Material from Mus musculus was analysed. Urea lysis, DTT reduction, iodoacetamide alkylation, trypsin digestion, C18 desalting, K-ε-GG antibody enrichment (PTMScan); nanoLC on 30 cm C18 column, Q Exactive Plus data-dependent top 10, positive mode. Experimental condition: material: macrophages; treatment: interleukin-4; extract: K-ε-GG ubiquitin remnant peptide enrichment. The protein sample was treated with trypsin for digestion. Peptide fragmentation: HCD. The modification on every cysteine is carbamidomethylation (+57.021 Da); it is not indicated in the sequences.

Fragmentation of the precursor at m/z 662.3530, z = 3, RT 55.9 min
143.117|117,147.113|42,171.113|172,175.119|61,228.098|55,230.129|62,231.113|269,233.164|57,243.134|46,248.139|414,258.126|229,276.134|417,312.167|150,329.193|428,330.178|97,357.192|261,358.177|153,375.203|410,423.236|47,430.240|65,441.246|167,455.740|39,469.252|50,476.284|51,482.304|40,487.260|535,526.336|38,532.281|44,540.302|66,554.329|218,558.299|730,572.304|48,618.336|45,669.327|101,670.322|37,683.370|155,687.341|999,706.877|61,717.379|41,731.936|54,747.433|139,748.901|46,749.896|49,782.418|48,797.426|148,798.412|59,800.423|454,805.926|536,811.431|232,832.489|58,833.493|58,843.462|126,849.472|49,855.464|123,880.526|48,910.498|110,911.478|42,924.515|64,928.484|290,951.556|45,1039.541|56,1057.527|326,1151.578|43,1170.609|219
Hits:
1. QFVPTK[+114.0429]IEQIEAGTPGR, probability 0.99
Calculated monoisotopic mass: 1984.0378 Da
Share of listed intensity explained: 79%
Taxon: Mus musculus
Order not shown by the fragments: Q1-F2, P4-T5, P15-G16
Assignments: {"175.119": "y1", "243.134": "int(IE)", "248.139": "a2", "258.126": "b2-18", "276.134": "b2", "312.167": "y3-17", "329.193": "y3", "357.192": "b3-18", "358.177": "b3-17", "375.203": "b3", "423.236": "int(PTK[+114.0429]-18)", "430.240": "y4", "441.246": "int(PTK[+114.0429])", "455.740": "y9-18^2", "469.252": "y5-18", "487.260": "y5", "554.329": "int(PTK[+114.0429]I)", "558.299": "y6", "669.327": "y7-18", "670.322": "y7-17", "683.370": "int(PTK[+114.0429]IE)", "687.341": "y7", "706.877": "y12^2", "749.896": "b12^2", "782.418": "y8-18", "797.426": "b6-18", "798.412": "b6-17", "800.423": "y8", "805.926": "y14^2", "811.431": "int(PTK[+114.0429]IEQ)", "855.464": "y15^2", "928.484": "y9", "1057.527": "y10", "1170.609": "y11"}